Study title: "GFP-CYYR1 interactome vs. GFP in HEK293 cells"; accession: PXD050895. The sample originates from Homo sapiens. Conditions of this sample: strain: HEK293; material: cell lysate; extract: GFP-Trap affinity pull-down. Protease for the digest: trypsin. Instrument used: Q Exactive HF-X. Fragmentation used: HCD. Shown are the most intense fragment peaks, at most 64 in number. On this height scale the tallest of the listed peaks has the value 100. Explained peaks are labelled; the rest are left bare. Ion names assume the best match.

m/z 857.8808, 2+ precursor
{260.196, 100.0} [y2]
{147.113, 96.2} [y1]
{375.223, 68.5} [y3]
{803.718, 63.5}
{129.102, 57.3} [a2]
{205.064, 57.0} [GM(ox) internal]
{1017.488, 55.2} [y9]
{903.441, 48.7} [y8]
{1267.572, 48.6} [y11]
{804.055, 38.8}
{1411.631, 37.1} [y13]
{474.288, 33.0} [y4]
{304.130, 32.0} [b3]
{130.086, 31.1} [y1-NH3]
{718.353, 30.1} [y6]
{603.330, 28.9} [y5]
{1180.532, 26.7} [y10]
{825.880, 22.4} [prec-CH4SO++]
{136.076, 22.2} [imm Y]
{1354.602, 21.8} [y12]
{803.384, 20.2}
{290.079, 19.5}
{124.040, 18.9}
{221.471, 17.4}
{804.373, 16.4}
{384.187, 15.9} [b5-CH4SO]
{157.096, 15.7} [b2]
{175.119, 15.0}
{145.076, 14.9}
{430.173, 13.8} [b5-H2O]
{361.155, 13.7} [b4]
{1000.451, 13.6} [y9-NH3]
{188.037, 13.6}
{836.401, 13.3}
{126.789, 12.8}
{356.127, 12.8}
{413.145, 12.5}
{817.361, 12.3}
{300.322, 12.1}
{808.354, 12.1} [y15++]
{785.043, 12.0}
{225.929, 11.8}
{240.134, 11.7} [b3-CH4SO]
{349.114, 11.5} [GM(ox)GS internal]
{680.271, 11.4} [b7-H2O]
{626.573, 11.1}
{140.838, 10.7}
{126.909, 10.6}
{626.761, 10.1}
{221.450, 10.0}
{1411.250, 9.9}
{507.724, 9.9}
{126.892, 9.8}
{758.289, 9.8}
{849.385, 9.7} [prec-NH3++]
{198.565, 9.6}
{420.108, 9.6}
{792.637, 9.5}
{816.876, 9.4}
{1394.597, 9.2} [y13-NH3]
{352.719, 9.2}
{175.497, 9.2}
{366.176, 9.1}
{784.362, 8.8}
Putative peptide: VGM(ox)GSSYNGQDEVDIK
Conf.: 0.99
Molecular formula: C70H111N19O29S; Monoisotopic mass: 1713.7516 Da; Error: -2.6 ppm; Explained intensity: 65%; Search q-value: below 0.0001; Protein match: Alpha-ketoglutarate-dependent dioxygenase FTO (FTO, Q9C0B1); Protein positions: 179-194; Order not fixed by the main ion series: G9-Q10